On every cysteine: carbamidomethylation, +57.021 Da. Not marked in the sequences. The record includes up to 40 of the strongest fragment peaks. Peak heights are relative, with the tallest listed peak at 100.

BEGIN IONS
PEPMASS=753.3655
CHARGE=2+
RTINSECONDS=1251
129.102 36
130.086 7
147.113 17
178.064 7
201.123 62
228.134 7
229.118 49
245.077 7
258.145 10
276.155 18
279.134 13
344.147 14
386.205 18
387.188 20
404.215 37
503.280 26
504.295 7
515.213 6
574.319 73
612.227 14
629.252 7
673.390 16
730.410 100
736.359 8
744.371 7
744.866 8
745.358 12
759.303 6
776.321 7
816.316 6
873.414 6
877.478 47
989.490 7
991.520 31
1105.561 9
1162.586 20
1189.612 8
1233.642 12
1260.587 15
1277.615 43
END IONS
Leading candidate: VEDGNNFGVAVQEK (secure, 99%)
Formula: C64H100N18O24 | Monoisotopic mass: 1504.7158 Da | Explained intensity: 88% | Backbone bonds with an ion: 12 of 13 | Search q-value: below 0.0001 | Neutral mass: 1504.716 Da
Identified fragments: 129.10 = y1-H2O, 130.09 = y1-NH3, 147.11 = y1, 201.12 = a2, 228.13 = int. VQ, 229.12 = b2, 245.08 = int. ED, 258.15 = y2-H2O, 276.16 = y2, 344.15 = b3, 386.21 = y3-H2O, 387.19 = y3-NH3, 404.22 = y3, 503.28 = y4, 515.21 = b5, 574.32 = y5, 612.23 = b6-NH3, 629.25 = b6, 673.39 = y6, 730.41 = y7, 776.32 = b7, 816.32 = b8-NH3, 877.48 = y8, 991.52 = y9, 1105.56 = y10, 1162.59 = y11, 1260.59 = y12-NH3, 1277.62 = y12

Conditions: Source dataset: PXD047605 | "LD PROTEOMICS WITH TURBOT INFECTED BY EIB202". Source organism: Scophthalmus maximus. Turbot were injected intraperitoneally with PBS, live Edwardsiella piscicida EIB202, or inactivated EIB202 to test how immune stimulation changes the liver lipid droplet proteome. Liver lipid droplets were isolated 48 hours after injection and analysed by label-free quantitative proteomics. Liver homogenised in sucrose buffer, lipid droplets purified by ultracentrifugation and washing, proteins extracted; 4D label-free LC-MS/MS on Q Exactive HF. The sample: material: liver lipid droplets; time: 48 hours post-injection; treatment: PBS injection (control). The proteins were cleaved with trypsin. Spectra from Q Exactive HF, fragmentation method HCD.